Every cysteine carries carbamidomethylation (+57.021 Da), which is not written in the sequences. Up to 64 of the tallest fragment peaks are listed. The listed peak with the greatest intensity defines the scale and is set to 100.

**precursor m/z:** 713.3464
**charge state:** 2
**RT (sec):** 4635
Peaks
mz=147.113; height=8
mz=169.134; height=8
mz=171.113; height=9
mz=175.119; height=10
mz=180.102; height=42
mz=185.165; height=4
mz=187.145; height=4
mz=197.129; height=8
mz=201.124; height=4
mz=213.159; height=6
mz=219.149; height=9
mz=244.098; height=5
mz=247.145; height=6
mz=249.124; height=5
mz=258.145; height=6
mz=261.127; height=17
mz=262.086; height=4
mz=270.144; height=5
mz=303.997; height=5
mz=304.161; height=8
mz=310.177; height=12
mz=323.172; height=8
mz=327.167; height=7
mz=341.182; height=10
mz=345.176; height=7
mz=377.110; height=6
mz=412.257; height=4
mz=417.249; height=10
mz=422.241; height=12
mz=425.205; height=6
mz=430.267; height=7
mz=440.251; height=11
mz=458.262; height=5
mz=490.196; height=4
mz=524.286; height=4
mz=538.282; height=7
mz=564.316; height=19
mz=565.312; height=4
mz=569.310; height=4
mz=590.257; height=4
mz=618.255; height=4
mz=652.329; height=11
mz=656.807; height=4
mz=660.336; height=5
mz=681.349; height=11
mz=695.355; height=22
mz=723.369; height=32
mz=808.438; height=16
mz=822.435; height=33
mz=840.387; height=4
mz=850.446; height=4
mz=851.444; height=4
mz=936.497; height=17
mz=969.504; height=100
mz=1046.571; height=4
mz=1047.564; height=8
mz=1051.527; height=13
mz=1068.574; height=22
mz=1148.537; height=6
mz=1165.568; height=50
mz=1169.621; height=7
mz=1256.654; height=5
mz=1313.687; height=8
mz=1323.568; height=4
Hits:
1. IM(ox)NDQLMFLER, probability 0.99
Modified residues: oxidation on M2; Explained intensity: 32%; Bonds covered: 10 of 10; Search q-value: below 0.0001; Neutral mass: 1424.678 Da
What each peak is:
  175.119 y1
  304.161 y2
  417.249 y3
  564.316 y4
  695.355 y5
  808.438 y6
  936.497 y7
  1051.527 y8
  1165.568 y9
  656.807 y10++
  261.127 b2
  490.196 b4
  618.255 b5
  1148.537 y9-NH3
  197.129 b2-CH4SO
  590.257 a5
  681.349 precursor-CH4SO++
  377.110 int(M(ox)ND)
Another precursor seems to contribute: LGSTVFVANLDYK (2+, m/z 713.88): y1 147.113, b2 171.113, b3 258.145, y2 310.177, y3 425.205, b5 458.262, y5 652.329, y6 723.369, y7 822.435, y8 969.504, y9 1068.574, y10 1169.621, y11 1256.654

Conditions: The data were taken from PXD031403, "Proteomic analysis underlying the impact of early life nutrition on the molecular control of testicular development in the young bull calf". The biological source of the sample is Bos taurus. Sample details: material: testes parenchyma. Digestion was done with trypsin. Mass spectrometer: Q Exactive. Fragmentation method: HCD.